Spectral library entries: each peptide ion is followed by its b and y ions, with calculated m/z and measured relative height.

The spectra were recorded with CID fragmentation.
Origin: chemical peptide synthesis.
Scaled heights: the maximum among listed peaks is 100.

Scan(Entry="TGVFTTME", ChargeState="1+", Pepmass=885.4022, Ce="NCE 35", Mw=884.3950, ions=[
    (738.349,100,"b7"),
    (628.265,39,"y5"),
    (607.309,33,"b6"),
    (481.196,28,"y4"),
    (506.261,24,"b5"),
    (727.333,9,"y6"),
    (405.213,7,"b4"),
    (279.101,4,"y2"),
    (784.355,4,"y7")
])

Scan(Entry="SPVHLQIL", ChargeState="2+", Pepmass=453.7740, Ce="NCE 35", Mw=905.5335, ions=[
    (388.227,100,"b7++"),
    (775.446,73,"b7"),
    (662.362,62,"b6"),
    (245.186,27,"y2"),
    (331.685,11,"b6++"),
    (132.102,7,"y1"),
    (534.303,6,"b5"),
    (410.258,5,"y7++"),
    (421.219,5,"b4"),
    (373.245,4,"y3"),
    (486.329,2,"y4"),
    (623.388,2,"y5"),
    (722.456,2,"y6"),
    (185.092,1,"b2")
])

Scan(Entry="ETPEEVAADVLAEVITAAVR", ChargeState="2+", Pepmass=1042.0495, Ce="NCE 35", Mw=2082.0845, ions=[
    (929.541,100,"y9"),
    (927.004,87,"y18++"),
    (858.504,68,"y8"),
    (1256.721,44,"y12"),
    (517.309,43,"y5"),
    (1398.795,43,"y14"),
    (1154.558,42,"b11"),
    (729.462,38,"y7"),
    (1327.758,37,"y13"),
    (630.393,34,"y6"),
    (1225.595,33,"b12"),
    (1141.694,26,"y11"),
    (1453.706,23,"b14"),
    (345.224,19,"y3"),
    (1566.790,19,"b15"),
    (416.262,18,"y4"),
    (827.378,18,"b8"),
    (1354.637,17,"b13"),
    (685.304,15,"b6"),
    (756.341,14,"b7"),
    (942.405,14,"b9"),
    (1497.864,11,"y15"),
    (1667.837,10,"b16"),
    (1738.875,8,"b17"),
    (1809.912,5,"b18"),
    (1908.980,5,"b19"),
    (1626.906,4,"y16"),
    (521.816,3,"y10++"),
    (586.235,3,"b5"),
    (977.528,3,"y19++"),
    (457.193,2,"b4"),
    (699.901,2,"y14++"),
    (749.435,2,"y15++"),
    (813.957,2,"y16++"),
    (571.351,1,"y11++"),
    (664.383,1,"y13++"),
    (1853.001,1,"y18")
])

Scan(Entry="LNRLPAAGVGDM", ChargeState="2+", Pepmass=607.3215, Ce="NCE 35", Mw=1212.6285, ions=[
    (736.446,100,"b7"),
    (550.779,46,"y11++"),
    (532.796,31,"b11++"),
    (717.324,30,"y8"),
    (892.536,28,"b9"),
    (549.234,19,"y6"),
    (446.772,16,"b9++"),
    (665.409,16,"b6"),
    (478.197,14,"y5"),
    (497.319,14,"b4"),
    (793.468,11,"b8"),
    (594.372,8,"b5"),
    (322.107,7,"y3"),
    (830.408,6,"y9"),
    (949.558,6,"b10"),
    (384.235,5,"b3"),
    (397.238,5,"b8++"),
    (493.758,5,"y10++"),
    (265.085,4,"y2"),
    (421.175,4,"y4"),
    (475.283,4,"b10++"),
    (986.509,4,"y10"),
    (1064.585,3,"b11"),
    (228.134,2,"b2"),
    (620.271,2,"y7")
])

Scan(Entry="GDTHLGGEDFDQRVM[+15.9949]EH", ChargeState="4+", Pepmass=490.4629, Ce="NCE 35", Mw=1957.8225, ions=[
    (596.756,100,"y9++"),
    (408.195,28,"y6++"),
    (465.709,21,"y7++"),
    (539.243,15,"y8++"),
    (441.683,7,"b9++"),
    (572.731,7,"b11++"),
    (359.831,6,"y8+++"),
    (398.173,6,"y9+++"),
    (634.608,5,"y16+++"),
    (384.170,4,"b8++"),
    (562.583,3,"y14+++"),
    (767.332,3,"b8"),
    (774.841,3,"y13++"),
    (173.056,2,"b2"),
    (460.195,2,"y11+++"),
    (476.876,2,"b13+++"),
    (479.202,2,"y12+++"),
    (515.217,2,"b10++"),
    (516.896,2,"y13+++"),
    (581.268,2,"b6"),
    (638.289,2,"b7"),
    (661.278,2,"y10++"),
    (689.788,2,"y11++"),
    (718.299,2,"y12++"),
    (882.359,2,"b9"),
    (262.627,1,"b5++"),
    (524.246,1,"b5")
])

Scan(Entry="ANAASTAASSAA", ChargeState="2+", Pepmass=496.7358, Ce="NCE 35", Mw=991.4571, ions=[
    (745.348,100,"b9"),
    (658.315,89,"b8"),
    (335.156,76,"y4"),
    (477.230,57,"y6"),
    (406.193,52,"y5"),
    (587.278,37,"b7"),
    (415.194,33,"b5"),
    (248.124,30,"y3"),
    (665.310,30,"y8"),
    (578.278,26,"y7"),
    (328.162,20,"b4"),
    (516.241,20,"b6"),
    (832.380,15,"b10"),
    (903.417,13,"b11"),
    (161.092,9,"y2"),
    (257.124,9,"b3"),
    (736.347,9,"y9"),
    (807.384,4,"y10")
])

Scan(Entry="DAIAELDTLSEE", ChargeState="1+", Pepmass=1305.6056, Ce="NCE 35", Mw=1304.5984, ions=[
    (942.478,100,"b9"),
    (1029.510,33,"b10"),
    (829.394,32,"b8"),
    (1158.552,20,"b11"),
    (613.319,7,"b6"),
    (728.346,7,"b7"),
    (500.235,4,"b5"),
    (1006.458,4,"y9"),
    (693.294,3,"y6"),
    (806.378,3,"y7"),
    (935.420,3,"y8"),
    (1119.542,3,"y10"),
    (1190.579,3,"y11")
])